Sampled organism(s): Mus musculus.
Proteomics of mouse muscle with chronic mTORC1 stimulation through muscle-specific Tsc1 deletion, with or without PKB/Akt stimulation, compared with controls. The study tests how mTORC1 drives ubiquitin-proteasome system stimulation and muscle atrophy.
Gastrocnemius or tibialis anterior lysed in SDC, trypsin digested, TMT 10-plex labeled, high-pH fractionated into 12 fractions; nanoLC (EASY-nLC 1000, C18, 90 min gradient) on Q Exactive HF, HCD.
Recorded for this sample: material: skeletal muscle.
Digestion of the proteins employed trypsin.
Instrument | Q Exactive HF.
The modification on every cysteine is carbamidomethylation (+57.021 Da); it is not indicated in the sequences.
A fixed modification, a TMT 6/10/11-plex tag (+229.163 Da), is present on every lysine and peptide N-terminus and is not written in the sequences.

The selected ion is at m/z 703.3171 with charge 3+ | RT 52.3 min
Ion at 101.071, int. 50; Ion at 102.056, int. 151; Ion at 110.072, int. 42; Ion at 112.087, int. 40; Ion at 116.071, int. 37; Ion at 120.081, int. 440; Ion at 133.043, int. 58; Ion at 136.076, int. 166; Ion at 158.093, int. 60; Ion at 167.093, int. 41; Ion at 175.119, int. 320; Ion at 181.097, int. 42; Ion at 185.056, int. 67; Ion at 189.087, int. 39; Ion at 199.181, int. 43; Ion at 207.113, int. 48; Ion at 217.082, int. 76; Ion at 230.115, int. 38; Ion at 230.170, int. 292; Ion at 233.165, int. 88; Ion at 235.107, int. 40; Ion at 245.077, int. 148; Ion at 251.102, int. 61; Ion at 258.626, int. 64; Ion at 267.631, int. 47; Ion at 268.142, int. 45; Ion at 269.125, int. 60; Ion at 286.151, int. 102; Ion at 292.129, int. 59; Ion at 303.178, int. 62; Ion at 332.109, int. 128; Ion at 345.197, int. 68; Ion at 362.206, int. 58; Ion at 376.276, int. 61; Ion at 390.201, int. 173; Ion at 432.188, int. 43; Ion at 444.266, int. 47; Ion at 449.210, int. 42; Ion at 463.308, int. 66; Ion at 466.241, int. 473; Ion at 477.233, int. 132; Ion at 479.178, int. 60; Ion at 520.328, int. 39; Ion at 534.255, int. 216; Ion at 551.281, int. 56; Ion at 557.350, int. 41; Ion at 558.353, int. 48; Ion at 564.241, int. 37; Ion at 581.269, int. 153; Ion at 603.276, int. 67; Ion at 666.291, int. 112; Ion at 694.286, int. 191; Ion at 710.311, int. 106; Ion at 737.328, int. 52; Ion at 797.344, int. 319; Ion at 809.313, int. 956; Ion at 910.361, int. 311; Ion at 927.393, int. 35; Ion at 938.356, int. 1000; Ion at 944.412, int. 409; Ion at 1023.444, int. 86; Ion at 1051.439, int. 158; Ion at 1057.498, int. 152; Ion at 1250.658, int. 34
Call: CSGCDEIIFSEDYQR
Certainty: confident
Runners-up: nothing close
Modified residues: only the fixed ones; Molecular formula: C85[13C]4H135N22[15N]O32S2; Mass error: +5.0 ppm; Bonds covered: 14 of 14; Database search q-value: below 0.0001; Protein: LIM and cysteine-rich domains protein 1 (Lmcd1, Q8VEE1); Taxon: Mus musculus; Observed mass: 2106.929 Da; Order taken from the database: none
Peak identities:
- y1 +R, 175.119
- y2 +Q, 303.178
- y3 +Y, 466.241
- y4 +D, 581.269
- y5 +E, 710.311
- y6 +S, 797.344
- y7 +F, 944.412
- y8 +I, 1057.498
- b1 +C, 390.201
- b2 +S, 477.233
- b3 +G, 534.255
- b4 +C, 694.286
- b5 +D, 809.313
- b6 +E, 938.356
- b7 +I, 1051.439
- y1-NH3, 158.093
- y2-NH3, 286.151
- y3-NH3, 449.210
- y4-NH3, 564.241
- y7-NH3, 927.393
- a1, 362.206
- a4, 666.291
- a6, 910.361
- a7, 1023.444
- int(SE-CO), 189.087
- int(FS-CO), 207.113
- int(SE), 217.082
- int(FS), 235.107
- int(DE), 245.077
- int(YQ), 292.129
- int(SED), 332.109
- int(FSED), 479.178
- imm(Q), 101.071
- imm(E), 102.056
- imm(R-NH3), 112.087
- imm(F), 120.081
- imm(C(cam)), 133.043
- imm(Y), 136.076
- intact tag, 230.170